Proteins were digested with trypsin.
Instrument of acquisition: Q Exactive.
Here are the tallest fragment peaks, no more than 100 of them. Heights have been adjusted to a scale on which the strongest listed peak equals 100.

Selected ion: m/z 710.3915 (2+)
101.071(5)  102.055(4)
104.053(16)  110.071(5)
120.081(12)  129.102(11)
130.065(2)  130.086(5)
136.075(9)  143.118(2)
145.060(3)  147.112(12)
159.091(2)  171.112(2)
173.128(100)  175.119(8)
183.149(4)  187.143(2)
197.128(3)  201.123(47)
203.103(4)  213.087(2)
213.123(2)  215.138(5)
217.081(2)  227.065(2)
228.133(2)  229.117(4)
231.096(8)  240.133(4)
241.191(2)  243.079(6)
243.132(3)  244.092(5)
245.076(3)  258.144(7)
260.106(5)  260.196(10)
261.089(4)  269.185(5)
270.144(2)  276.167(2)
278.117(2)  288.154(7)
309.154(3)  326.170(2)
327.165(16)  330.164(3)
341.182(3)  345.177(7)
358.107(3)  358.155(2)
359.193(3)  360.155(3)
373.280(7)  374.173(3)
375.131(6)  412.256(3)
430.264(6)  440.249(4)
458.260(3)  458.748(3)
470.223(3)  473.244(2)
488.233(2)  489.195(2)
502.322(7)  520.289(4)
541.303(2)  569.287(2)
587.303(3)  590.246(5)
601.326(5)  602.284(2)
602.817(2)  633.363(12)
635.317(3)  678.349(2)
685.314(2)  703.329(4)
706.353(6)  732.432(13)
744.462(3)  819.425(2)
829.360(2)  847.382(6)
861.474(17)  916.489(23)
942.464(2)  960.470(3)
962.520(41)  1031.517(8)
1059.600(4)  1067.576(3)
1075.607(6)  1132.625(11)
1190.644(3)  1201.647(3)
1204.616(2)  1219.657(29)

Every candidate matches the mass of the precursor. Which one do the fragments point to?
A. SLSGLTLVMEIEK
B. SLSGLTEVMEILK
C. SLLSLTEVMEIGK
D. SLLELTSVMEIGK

Select B (SLSGLTEVMEILK). A count of matched b and y ions gives 10 for A, 15 for B, 3 for C and 3 for D.

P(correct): 99%
Peak annotations: 102.055 -> imm E, 104.053 -> imm M, 129.102 -> y1-H2O, 130.086 -> y1-NH3, 143.118 -> GL-CO internal, 145.060 -> SG internal, 147.112 -> y1, 171.112 -> GL internal, 173.128 -> a2, 187.143 -> LT-CO internal, 197.128 -> LT-H2O internal, 201.123 -> b2, 203.103 -> TE-CO internal, 213.087 -> TE-H2O internal, 215.138 -> LT internal, 229.117 -> EV internal, 231.096 -> TE internal, 240.133 -> LSG-H2O internal, 243.079 -> ME-H2O internal, 243.132 -> EI internal, 258.144 -> LSG internal, 260.196 -> y2, 261.089 -> ME internal, 270.144 -> b3-H2O, 288.154 -> b3, 327.165 -> b4-H2O, 330.164 -> TEV internal, 345.177 -> b4, 359.193 -> SGLT internal, 360.155 -> EVM internal, 373.280 -> y3, 374.173 -> MEI internal, 430.264 -> a5, 440.249 -> b5-H2O, 458.260 -> b5, 473.244 -> VMEI internal, 502.322 -> y4, 601.326 -> y11-H2O++, 633.363 -> y5, 732.432 -> y6, 861.474 -> y7, 962.520 -> y8, 1075.607 -> y9, 1132.625 -> y10, 1201.647 -> y11-H2O, 1219.657 -> y11